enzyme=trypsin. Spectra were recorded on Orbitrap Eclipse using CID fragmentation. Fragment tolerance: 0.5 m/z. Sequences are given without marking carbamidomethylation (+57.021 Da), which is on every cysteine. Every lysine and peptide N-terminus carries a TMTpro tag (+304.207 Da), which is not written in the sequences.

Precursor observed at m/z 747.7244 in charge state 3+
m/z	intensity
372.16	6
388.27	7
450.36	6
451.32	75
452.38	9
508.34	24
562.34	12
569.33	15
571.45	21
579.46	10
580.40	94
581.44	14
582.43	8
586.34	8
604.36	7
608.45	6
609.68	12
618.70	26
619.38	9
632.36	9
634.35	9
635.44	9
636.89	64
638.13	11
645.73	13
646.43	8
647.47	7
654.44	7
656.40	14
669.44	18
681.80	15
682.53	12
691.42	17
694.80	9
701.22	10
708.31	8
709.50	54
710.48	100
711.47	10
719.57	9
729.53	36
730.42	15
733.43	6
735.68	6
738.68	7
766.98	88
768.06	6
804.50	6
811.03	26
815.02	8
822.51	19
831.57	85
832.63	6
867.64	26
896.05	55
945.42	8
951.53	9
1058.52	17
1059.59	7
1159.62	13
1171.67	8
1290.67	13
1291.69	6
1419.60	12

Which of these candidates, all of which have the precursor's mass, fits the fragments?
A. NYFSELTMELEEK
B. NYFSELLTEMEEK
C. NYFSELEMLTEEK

Result: A, NYFSELTMELEEK. b and y ions matched: 12 for A, 8 for B and 7 for C.

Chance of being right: 0.99
Peak assignments: 710.48 [b9²⁺] | 580.40 [y2] | 766.98 [b10²⁺] | 831.57 [b11²⁺] | 451.32 [y1] | 636.89 [b8-H2O²⁺] | 896.05 [b12²⁺] | 709.50 [y3] | 729.53 [b3] | 571.45 [b7-H2O²⁺] | 822.51 [y4] | 1058.52 [b6] | 691.42 [y3-H2O] | 730.42 [b3 iso1] | 581.44 [y2 iso1] | 1159.62 [b7] | 1290.67 [b8] | 645.73 [b8²⁺] | 562.34 [y2-H2O] | 1419.60 [b9] | 452.38 [y1 iso1] | 951.53 [y5] | 945.42 [b5] | 1059.59 [b6 iso1] | 804.50 [y4-H2O] | 1291.69 [b8 iso1]